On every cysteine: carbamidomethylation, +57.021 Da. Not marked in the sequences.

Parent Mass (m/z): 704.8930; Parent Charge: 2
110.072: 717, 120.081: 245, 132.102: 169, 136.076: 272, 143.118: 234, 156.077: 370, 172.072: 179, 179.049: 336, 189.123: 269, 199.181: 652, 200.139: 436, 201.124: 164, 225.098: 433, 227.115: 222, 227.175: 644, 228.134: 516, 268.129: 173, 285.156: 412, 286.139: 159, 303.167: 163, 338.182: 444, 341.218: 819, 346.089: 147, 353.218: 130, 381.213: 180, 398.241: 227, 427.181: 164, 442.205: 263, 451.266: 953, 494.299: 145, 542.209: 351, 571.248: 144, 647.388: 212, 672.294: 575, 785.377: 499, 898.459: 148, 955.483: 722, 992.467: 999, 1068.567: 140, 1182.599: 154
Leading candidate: LLNLGLITESQAH (almost certain, 99%)
Modified residues: none
Chemical formula: C62H105N17O20
Precursor error: -0.5 ppm
Bonds covered: 10 of 12
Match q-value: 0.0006
Source protein: Secretogranin-3 (Scg3, P47867)
Protein positions: 178-190
Observed mass: 1407.771 Da
Termini: one end was not made by the enzyme
Fragment annotation: 156.077: y1, 227.115: y2, 442.205: y4, 571.248: y5, 672.294: y6, 785.377: y7, 898.459: y8, 955.483: y9, 1068.567: y10, 1182.599: y11, 227.175: b2, 341.218: b3, 494.299: b5-NH3, 199.181: a2, 200.139: internal-LN-CO, 228.134: internal-LN, 285.156: internal-NLG, 398.241: internal-LNLG, 110.072: Imm-H

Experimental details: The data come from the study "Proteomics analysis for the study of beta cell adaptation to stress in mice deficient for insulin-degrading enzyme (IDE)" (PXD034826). The sample analysed here came from Mus musculus. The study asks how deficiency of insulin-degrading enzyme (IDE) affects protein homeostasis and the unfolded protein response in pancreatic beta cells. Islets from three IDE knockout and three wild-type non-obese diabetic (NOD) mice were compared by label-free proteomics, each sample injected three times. Sample conditions: strain: NOD; material: pancreatic islets. Proteins were digested with trypsin. Acquisition instrument: timsTOF. These are deconvoluted peaks, so an ion of higher charge, the precursor included, can appear at its 1+ m/z.